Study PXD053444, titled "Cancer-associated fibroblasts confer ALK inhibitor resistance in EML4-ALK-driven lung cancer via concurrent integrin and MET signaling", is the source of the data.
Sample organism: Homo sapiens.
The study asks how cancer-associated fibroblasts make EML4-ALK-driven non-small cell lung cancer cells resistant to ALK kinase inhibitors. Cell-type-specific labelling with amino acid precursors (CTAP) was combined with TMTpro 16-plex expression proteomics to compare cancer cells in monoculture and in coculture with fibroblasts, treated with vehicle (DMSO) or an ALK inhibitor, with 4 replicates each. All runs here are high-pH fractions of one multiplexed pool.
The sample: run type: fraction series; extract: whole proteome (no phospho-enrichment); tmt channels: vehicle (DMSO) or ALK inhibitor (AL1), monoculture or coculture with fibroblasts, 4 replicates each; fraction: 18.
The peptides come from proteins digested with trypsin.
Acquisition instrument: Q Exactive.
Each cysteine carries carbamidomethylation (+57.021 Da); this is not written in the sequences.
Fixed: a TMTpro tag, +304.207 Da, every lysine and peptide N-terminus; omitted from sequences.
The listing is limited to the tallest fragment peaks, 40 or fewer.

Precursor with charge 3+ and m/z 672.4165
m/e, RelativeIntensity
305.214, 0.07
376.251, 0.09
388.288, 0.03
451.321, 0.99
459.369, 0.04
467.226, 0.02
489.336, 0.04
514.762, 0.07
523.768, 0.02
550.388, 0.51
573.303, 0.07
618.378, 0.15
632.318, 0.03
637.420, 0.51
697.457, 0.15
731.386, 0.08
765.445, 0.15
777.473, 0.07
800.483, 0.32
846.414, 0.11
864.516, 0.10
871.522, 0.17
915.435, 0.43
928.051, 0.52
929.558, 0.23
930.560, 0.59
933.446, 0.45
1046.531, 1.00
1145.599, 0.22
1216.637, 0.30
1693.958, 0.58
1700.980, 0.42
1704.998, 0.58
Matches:
1. ALEFVARNLFVK [confident]
PTMs: only the fixed ones; Theoretical neutral mass: 2014.2225 Da; Error: +2.6 ppm; Share of listed intensity explained: 25%; Backbone bonds with an ion: 8 of 11; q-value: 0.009; Organism: Homo sapiens; Neutral mass: 2014.228 Da; Residues the ladder does not order: A6-L9
Peak assignments: 305.214 intact tag, 376.251 b1+, 451.321 y1+, 489.336 b2+, 550.388 y2+, 618.378 b3+, 697.457 y3+, 765.445 b4+, 864.516 b5+